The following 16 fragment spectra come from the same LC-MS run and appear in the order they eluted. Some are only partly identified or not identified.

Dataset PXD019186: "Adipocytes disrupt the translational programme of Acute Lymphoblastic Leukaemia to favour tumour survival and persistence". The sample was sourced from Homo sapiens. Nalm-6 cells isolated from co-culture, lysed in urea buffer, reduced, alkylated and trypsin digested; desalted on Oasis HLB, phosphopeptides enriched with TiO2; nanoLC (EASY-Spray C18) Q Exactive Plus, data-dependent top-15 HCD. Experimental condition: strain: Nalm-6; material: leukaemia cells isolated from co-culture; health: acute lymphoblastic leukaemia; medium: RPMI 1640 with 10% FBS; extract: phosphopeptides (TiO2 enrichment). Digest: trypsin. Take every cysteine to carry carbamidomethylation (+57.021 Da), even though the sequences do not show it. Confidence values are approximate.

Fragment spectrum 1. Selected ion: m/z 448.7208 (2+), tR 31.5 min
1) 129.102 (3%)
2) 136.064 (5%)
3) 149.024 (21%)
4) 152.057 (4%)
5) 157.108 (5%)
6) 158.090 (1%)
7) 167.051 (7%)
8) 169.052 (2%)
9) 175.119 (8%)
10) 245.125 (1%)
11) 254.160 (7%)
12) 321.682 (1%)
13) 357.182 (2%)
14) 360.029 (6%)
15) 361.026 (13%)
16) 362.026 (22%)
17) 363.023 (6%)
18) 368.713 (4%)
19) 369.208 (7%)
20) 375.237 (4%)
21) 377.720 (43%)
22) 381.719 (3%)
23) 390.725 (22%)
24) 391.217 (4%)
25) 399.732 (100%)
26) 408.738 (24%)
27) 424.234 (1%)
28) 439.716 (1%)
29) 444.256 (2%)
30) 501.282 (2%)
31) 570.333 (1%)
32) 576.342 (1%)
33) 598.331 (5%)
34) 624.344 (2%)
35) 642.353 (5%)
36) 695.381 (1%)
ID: RPTS[Phospho]LSR [80%]; else RPT[Phospho]SLSR [20%]
Localization is not certain.
Fragment matches, assuming the first: 175.12 (y1); 375.24 (y3); 254.16 (b2); 157.11 (y1-H2O); 158.09 (y1-NH3); 245.13 (y2-NH3); 444.26 (y4-H3PO4); 642.35 (y6-H3PO4); 321.68 (y6-H3PO4(2+)); 424.23 (b4-H3PO4); 624.34 (b6-H3PO4); 399.73 (parent-H3PO4(2+)); 439.72 (parent-H2O(2+))

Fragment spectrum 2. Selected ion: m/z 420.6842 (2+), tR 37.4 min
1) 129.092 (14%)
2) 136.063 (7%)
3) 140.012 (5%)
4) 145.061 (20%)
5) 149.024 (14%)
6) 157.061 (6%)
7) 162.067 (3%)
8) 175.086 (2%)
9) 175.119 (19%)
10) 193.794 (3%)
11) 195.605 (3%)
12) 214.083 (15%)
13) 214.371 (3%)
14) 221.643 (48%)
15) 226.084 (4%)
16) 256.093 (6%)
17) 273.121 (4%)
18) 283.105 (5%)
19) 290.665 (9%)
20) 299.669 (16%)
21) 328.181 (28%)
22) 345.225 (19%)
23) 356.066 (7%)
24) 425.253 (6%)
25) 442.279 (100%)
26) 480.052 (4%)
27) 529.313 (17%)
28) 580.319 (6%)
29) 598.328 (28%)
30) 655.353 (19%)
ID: SGS[Phospho]SPGLR [98%]
Mods: phosphorylation on S3 | Intensity explained: 76% | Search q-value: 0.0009
Fragment matches: 175.12 (y1); 345.23 (y3); 442.28 (y4); 221.64 (y4(2+)); 529.31 (y5); 145.06 (b2); 425.25 (y4-NH3); 598.33 (y6-H3PO4); 299.67 (y6-H3PO4(2+)); 655.35 (y7-H3PO4); 328.18 (y7-H3PO4(2+)); 214.08 (b3-H3PO4)

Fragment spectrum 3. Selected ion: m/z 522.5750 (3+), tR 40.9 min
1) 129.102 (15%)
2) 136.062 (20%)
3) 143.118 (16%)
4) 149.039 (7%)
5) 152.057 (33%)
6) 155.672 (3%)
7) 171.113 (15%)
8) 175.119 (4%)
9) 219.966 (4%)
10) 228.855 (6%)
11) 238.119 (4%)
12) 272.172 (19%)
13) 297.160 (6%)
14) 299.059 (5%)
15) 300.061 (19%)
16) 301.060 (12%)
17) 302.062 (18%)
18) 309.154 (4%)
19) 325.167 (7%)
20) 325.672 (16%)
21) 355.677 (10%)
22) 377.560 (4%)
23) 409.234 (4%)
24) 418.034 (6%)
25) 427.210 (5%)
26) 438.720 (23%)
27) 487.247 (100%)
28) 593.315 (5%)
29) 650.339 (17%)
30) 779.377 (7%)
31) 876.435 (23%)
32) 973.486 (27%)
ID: VASS[Phospho]PAPPEGPSHPR [80%]; else VAS[Phospho]SPAPPEGPSHPR [15%]
Localization is not certain.
Fragment matches, assuming the first: 175.12 (y1); 272.17 (y2); 409.23 (y3); 593.32 (y5); 297.16 (y5(2+)); 650.34 (y6); 325.67 (y6(2+)); 779.38 (y7); 876.44 (y8); 438.72 (y8(2+)); 973.49 (y9); 487.25 (y9(2+)); 171.11 (b2); 143.12 (a2)

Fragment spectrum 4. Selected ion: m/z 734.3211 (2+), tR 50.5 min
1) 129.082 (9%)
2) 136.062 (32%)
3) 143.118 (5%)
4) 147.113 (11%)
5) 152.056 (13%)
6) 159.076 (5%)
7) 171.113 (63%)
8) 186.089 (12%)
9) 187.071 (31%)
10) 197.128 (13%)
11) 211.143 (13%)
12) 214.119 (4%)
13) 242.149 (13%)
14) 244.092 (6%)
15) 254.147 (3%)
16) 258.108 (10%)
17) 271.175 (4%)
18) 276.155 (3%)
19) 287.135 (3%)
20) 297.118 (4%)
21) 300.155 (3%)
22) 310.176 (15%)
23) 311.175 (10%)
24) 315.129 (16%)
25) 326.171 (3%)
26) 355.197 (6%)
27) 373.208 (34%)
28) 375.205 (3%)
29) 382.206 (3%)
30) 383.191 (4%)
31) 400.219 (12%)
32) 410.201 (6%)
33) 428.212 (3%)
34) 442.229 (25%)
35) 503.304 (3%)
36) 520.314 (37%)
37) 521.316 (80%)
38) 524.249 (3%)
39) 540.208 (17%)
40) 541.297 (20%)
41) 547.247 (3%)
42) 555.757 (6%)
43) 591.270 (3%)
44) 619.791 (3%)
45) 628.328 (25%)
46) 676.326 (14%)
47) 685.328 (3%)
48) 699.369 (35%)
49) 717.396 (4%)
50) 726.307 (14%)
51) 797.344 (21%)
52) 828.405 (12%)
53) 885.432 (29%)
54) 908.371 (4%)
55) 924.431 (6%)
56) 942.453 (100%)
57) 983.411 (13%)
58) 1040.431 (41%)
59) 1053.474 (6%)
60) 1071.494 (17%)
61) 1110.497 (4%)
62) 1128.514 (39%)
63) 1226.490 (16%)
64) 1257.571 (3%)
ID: LGAGEGGEASVS[Phospho]PEK [99%]
Mods: phosphorylation on S12 | Intensity explained: 68% | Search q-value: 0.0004
Fragment matches: 147.11 (y1); 276.16 (y2); 373.21 (y3); 540.21 (y4); 726.31 (y6); 797.34 (y7); 983.41 (y9); 1040.43 (y10); 1226.49 (y12); 171.11 (b2); 242.15 (b3); 428.21 (b5); 355.20 (y3-H2O); 442.23 (y4-H3PO4); 541.30 (y5-H3PO4); 628.33 (y6-H3PO4); 699.37 (y7-H3PO4); 828.41 (y8-H3PO4); 908.37 (y8-H2O); 885.43 (y9-H3PO4); 942.45 (y10-H3PO4); 1071.49 (y11-H3PO4); 1128.51 (y12-H3PO4); 410.20 (b5-H2O); 524.25 (b7-H2O); 143.12 (a2); 400.22 (a5); 685.33 (parent-H3PO4(2+)); 159.08 (internal AS); 186.09 (internal GAG); 187.07 (internal GE); 244.09 (internal GEG); 258.11 (internal AGE); 315.13 (internal GAGE)

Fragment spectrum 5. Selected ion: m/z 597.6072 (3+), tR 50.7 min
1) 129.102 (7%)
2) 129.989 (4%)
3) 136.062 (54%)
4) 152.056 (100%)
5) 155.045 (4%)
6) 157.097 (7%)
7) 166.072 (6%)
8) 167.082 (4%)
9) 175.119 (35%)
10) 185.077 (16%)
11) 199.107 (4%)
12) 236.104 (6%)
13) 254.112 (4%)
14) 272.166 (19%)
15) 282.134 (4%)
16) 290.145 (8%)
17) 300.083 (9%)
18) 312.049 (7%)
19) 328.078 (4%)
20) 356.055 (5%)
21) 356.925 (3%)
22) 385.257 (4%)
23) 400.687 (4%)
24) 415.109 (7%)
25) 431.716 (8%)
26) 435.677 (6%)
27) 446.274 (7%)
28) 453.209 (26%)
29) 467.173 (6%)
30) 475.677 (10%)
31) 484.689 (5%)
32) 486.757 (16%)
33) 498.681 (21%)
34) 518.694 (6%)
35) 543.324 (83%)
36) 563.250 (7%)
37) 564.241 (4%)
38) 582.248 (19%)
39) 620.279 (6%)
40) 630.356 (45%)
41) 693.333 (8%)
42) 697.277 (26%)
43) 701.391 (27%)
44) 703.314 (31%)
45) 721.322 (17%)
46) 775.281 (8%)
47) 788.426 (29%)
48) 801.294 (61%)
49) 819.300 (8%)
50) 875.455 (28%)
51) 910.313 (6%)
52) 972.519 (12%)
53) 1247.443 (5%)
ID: RYSS[Phospho]SGTPSSASPALSR [35%]; else RYSSS[Phospho]GTPSSASPALSR [35%]; else RYS[Phospho]SSGTPSSASPALSR [30%]
Localization is not certain.
Fragment matches, assuming the first: 175.12 (y1); 446.27 (y4); 543.32 (y5); 272.17 (y5(2+)); 630.36 (y6); 701.39 (y7); 788.43 (y8); 875.46 (y9); 972.52 (y10); 486.76 (y10(2+)); 819.30 (b7); 563.25 (b5-H3PO4); 282.13 (b5-H3PO4(2+)); 620.28 (b6-H3PO4); 721.32 (b7-H3PO4); 801.29 (b7-H2O); 453.21 (b9-H3PO4(2+)); 199.11 (internal TP)

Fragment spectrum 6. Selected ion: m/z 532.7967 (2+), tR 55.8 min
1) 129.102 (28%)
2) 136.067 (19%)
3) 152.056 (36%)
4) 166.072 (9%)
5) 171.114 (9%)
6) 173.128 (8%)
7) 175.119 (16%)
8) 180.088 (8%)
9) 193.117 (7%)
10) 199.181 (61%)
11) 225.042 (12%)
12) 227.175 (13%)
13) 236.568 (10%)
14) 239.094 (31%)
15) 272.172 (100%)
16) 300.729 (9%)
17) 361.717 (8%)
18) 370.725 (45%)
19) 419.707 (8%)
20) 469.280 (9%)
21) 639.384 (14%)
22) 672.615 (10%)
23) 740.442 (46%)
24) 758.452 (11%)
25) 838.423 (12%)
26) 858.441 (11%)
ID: LLTGIKS[Phospho]PR [98%]
Mods: phosphorylation on S7 | Intensity explained: 55%
Fragment matches: 175.12 (y1); 272.17 (y2); 838.42 (y7); 227.18 (b2); 740.44 (y7-H3PO4); 370.73 (y7-H3PO4(2+)); 199.18 (a2); 171.11 (internal GI)

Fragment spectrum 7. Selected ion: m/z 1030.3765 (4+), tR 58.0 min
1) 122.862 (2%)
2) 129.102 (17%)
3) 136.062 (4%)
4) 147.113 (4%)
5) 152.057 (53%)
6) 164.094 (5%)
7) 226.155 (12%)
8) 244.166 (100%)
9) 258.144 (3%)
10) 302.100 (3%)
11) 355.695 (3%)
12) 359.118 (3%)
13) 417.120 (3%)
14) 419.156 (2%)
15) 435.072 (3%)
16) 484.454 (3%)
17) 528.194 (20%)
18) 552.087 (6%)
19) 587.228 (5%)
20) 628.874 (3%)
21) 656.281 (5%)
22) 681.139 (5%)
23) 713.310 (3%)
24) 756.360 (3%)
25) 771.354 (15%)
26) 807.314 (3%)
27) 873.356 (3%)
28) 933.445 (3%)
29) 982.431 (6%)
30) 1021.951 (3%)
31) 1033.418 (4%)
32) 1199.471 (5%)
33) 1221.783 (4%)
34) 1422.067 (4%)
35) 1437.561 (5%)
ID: LGGDEDGYEEEEDENSRQS[Phospho]EDDDS[Phospho]ETEKPEADDPK [10%]; else LGGDEDGYEEEEDENS[Phospho]RQSEDDDS[Phospho]ETEKPEADDPK [10%]; else LGGDEDGYEEEEDENS[Phospho]RQS[Phospho]EDDDSETEKPEADDPK [10%]; else LGGDEDGYEEEEDENSRQS[Phospho]EDDDSET[Phospho]EKPEADDPK [5%]
Localization is not certain.
Fragment matches, assuming the first: 147.11 (y1); 244.17 (y2); 771.35 (y7); 587.23 (b6); 807.31 (b8); 129.10 (y1-H2O); 226.16 (y2-H2O); 656.28 (y6-H2O); 258.14 (internal EK); 302.10 (internal GDE); 359.12 (internal DEN); 528.19 (internal PEADD)

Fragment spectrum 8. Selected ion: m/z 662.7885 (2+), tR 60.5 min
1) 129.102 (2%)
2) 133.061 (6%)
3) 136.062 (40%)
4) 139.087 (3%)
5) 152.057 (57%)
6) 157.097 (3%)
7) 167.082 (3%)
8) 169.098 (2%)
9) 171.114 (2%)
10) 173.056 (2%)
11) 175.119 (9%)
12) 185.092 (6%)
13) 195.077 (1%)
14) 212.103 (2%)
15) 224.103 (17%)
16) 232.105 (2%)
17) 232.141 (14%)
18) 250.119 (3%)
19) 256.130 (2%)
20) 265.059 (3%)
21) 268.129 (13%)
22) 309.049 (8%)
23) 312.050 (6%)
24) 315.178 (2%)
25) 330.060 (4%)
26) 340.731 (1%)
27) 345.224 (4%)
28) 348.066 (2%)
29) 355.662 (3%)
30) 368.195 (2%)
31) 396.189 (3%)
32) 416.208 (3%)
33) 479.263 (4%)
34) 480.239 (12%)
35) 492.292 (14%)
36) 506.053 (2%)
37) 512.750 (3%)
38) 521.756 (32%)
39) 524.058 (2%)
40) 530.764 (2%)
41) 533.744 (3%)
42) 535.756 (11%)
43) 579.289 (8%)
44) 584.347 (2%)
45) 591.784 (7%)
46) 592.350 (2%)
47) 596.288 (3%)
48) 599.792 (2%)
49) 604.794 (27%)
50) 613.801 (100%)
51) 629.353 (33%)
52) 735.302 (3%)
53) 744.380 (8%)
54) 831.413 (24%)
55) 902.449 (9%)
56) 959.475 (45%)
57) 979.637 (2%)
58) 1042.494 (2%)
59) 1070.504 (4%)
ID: S[Phospho]PTGASDHFLGR [98%]
Mods: phosphorylation on S1 | Intensity explained: 58%
Fragment matches: 175.12 (y1); 232.14 (y2); 345.22 (y3); 492.29 (y4); 629.35 (y5); 744.38 (y6); 831.41 (y7); 416.21 (y7(2+)); 902.45 (y8); 959.48 (y9); 480.24 (y9(2+)); 530.76 (y10(2+)); 579.29 (y11(2+)); 265.06 (b2); 521.76 (y10-H2O(2+)); 167.08 (b2-H3PO4); 268.13 (b3-H3PO4); 396.19 (b5-H3PO4); 735.30 (b8-H3PO4); 613.80 (parent-H3PO4(2+)); 171.11 (internal LG); 256.13 (internal PTG)

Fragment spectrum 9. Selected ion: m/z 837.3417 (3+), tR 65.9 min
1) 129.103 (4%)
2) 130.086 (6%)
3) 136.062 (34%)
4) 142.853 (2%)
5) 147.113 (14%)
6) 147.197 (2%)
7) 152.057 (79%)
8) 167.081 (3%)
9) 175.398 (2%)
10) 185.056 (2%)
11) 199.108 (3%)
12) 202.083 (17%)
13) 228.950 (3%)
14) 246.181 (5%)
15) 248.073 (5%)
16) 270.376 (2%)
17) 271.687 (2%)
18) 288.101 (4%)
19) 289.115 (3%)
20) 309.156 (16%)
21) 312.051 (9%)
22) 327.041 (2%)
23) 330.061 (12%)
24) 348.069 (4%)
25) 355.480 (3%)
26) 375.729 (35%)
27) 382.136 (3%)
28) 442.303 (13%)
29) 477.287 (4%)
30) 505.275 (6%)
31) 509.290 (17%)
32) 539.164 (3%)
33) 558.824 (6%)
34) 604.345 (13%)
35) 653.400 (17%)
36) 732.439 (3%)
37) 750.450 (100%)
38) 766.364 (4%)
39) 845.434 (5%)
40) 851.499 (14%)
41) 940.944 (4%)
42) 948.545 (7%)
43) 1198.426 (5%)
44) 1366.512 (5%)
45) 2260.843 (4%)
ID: SNSQS[Phospho]DSHDEEVS[Phospho]PTPPNPVVK [60%]; else SNSQSDS[Phospho]HDEEVS[Phospho]PTPPNPVVK [35%]
Localization is not certain.
Fragment matches, assuming the first: 147.11 (y1); 246.18 (y2); 442.30 (y4); 653.40 (y6); 750.45 (y7); 375.73 (y7(2+)); 851.50 (y8); 948.55 (y9); 202.08 (b2); 289.12 (b3); 129.10 (y1-H2O); 130.09 (y1-NH3); 509.29 (y10-H3PO4(2+)); 558.82 (y11-H3PO4(2+)); 185.06 (b2-NH3); 1198.43 (b11-H3PO4); 199.11 (internal PT); 309.16 (internal PPN); 382.14 (internal HDE); 505.28 (internal PPNPV); 604.35 (internal PPNPVV)

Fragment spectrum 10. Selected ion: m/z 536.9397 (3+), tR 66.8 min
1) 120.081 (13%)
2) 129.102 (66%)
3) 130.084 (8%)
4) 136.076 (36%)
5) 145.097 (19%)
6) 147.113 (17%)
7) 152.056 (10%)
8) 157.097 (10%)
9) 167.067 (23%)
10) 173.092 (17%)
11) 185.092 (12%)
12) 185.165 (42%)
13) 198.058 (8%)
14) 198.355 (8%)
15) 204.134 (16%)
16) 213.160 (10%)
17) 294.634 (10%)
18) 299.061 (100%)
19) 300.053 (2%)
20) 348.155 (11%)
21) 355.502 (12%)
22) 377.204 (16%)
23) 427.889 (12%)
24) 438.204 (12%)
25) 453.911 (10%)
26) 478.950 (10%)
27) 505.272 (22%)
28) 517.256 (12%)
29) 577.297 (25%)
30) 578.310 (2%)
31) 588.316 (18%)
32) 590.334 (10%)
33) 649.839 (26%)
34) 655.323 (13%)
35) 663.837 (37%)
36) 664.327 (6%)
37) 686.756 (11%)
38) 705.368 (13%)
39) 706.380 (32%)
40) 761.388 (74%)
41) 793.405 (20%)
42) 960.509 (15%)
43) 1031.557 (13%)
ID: VLS[Phospho]PTAAKPSPFEGK [95%]
Mods: phosphorylation on S3 | Intensity explained: 42%
Fragment matches: 147.11 (y1); 204.13 (y2); 577.30 (y5); 664.33 (y6); 761.39 (y7); 960.51 (y9); 1031.56 (y10); 213.16 (b2); 129.10 (y1-H2O); 130.08 (y1-NH3); 649.84 (y13-H3PO4(2+)); 706.38 (y14-H3PO4(2+)); 185.17 (a2); 120.08 (immonium F)

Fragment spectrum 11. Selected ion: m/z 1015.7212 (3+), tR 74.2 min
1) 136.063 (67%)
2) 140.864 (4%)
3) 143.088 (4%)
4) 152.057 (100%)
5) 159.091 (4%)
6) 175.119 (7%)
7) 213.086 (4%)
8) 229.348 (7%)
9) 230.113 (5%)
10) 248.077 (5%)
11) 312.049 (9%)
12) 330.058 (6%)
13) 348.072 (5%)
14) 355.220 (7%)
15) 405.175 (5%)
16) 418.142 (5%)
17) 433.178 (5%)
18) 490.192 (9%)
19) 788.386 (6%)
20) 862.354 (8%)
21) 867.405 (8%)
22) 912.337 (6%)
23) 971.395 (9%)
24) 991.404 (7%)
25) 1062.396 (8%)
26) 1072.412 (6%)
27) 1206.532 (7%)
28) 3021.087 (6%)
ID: QTGYGWICQECDS[Phospho]SSSKEDENEAER [20%]; else QTGYGWICQECDSSS[Phospho]SKEDENEAER [20%]; else QTGYGWICQECDSS[Phospho]SSKEDENEAER [15%]; else QTGYGWICQECDSSSS[Phospho]KEDENEAER [5%]
Localization is not certain.
Fragment matches, assuming the first: 175.12 (y1); 862.35 (y7); 991.40 (y8); 1206.53 (y10); 230.11 (b2); 213.09 (b2-NH3); 433.18 (b4-NH3); 490.19 (b5-NH3); 788.39 (b7-H2O); 159.09 (immonium W)

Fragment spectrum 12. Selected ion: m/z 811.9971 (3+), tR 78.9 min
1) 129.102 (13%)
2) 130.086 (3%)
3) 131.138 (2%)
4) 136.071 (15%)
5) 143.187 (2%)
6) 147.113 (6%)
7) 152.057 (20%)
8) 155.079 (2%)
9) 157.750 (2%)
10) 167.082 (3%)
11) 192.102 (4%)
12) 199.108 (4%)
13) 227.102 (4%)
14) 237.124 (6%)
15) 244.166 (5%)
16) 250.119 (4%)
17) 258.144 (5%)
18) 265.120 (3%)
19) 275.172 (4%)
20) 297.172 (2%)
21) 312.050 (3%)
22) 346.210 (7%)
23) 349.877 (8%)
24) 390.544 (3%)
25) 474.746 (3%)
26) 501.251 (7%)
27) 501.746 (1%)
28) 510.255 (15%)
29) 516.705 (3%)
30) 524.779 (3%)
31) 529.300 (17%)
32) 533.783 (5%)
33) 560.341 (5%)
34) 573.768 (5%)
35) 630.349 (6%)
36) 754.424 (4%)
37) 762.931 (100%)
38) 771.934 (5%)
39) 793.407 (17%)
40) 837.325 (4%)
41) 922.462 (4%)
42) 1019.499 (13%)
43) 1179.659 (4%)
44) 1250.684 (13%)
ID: YTPTS[Phospho]PSYS[Phospho]PSSPEYTPTSPK [25%]; else YTPTSPSYS[Phospho]PSS[Phospho]PEYTPTSPK [10%]; else YTPTS[Phospho]PSYSPSS[Phospho]PEYTPTSPK [10%]; else YTPTSPS[Phospho]YS[Phospho]PSSPEYTPTSPK [5%]
Localization is not certain.
Fragment matches, assuming the first: 147.11 (y1); 244.17 (y2); 529.30 (y5); 630.35 (y6); 793.41 (y7); 922.46 (y8); 1019.50 (y9); 510.26 (y9(2+)); 265.12 (b2); 129.10 (y1-H2O); 130.09 (y1-NH3); 501.25 (y9-H2O(2+)); 501.75 (y9-NH3(2+)); 237.12 (a2)

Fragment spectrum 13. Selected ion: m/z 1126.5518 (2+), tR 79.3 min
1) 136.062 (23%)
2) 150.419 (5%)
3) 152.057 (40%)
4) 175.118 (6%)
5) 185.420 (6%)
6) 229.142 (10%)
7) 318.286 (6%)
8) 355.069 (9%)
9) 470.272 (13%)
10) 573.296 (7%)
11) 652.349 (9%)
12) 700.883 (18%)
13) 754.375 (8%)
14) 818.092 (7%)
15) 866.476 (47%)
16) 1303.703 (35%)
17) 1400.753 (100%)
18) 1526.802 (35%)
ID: GSLAEAVGS[Phospho]PPPAATPTPTPPTR [90%]
Mods: phosphorylation on S9 | Intensity explained: 71%
Fragment matches: 175.12 (y1); 470.27 (y4); 866.48 (y8); 1303.70 (y13); 652.35 (y13(2+)); 1400.75 (y14); 700.88 (y14(2+)); 1526.80 (y16-H3PO4); 754.38 (b9-H3PO4)

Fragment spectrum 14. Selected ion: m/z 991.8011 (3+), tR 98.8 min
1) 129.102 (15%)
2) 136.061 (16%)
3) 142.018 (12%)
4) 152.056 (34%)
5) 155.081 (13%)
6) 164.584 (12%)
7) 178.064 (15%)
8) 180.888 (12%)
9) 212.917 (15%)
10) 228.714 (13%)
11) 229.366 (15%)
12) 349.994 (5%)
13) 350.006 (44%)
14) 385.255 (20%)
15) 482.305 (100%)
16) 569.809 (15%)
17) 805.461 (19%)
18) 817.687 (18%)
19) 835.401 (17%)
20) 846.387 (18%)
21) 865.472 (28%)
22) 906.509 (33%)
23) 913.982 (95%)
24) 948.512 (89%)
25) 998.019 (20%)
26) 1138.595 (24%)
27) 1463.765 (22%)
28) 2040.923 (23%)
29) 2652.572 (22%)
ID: TVQS[Phospho]PNSSVPS[Phospho]PGLAGPVTMTSVHPPIR [65%]; else T[Phospho]VQSPNSSVPS[Phospho]PGLAGPVTMTSVHPPIR [10%]; else TVQSPNS[Phospho]SVPS[Phospho]PGLAGPVTMTSVHPPIR [5%]; else TVQSPNSS[Phospho]VPS[Phospho]PGLAGPVTMTSVHPPIR [5%]
Localization is not certain.
Fragment matches, assuming the first: 385.26 (y3); 482.31 (y4); 805.46 (y7); 906.51 (y8); 1138.60 (y10); 569.81 (y10(2+)); 865.47 (y17(2+)); 948.51 (y19-H3PO4(2+)); 155.08 (internal PG)

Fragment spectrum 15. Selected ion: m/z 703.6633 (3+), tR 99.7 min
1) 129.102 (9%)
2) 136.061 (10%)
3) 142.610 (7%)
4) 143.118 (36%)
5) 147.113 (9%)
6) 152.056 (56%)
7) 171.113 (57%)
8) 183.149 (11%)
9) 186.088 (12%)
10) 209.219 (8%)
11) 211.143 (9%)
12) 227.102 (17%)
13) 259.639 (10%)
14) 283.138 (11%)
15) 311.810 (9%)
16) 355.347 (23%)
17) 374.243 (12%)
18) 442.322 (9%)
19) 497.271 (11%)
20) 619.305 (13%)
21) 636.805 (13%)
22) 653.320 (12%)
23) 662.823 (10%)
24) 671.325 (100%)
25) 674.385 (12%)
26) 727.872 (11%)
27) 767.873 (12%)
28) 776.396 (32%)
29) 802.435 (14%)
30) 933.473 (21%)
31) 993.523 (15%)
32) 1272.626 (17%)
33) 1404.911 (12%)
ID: VAASMPLS[Phospho]PGGQMEEVAGAVK [90%]
Mods: phosphorylation on S8 | Intensity explained: 56%
Fragment matches: 147.11 (y1); 374.24 (y4); 802.44 (y8); 933.47 (y9); 1272.63 (y13); 171.11 (b2); 129.10 (y1-H2O); 671.33 (y14-H3PO4(2+)); 727.87 (y15-H3PO4(2+)); 776.40 (y16-H3PO4(2+)); 143.12 (a2); 183.15 (internal PL-CO); 186.09 (internal GQ); 211.14 (internal PL)

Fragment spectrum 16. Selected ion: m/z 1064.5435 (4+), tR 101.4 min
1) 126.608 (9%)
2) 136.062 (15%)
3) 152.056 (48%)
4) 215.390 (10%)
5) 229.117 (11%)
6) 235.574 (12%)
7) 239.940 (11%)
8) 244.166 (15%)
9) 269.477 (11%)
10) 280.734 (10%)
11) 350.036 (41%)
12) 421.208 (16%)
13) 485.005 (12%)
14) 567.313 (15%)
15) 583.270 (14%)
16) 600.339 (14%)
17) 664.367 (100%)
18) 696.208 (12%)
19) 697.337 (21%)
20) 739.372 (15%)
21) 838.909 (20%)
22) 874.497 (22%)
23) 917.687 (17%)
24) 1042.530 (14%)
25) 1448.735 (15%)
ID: EVEQPRPQDSNLSLTVPAPTVAATPQLVTSSS[Phospho]PLPPPEPK [20%]; else EVEQPRPQDSNLS[Phospho]LTVPAPTVAATPQLVTSSSPLPPPEPK [10%]; else EVEQPRPQDSNLSLT[Phospho]VPAPTVAATPQLVTSSSPLPPPEPK [5%]; else EVEQPRPQDSNLSLTVPAPTVAAT[Phospho]PQLVTSSSPLPPPEPK [5%]
Localization is not certain.
Fragment matches, assuming the first: 244.17 (y2); 567.31 (y5); 664.37 (y6); 874.50 (y8); 229.12 (b2); 583.27 (b5); 739.37 (b6); 697.34 (b12(2+)); 838.91 (b15-H2O(2+)); 421.21 (internal PPPE)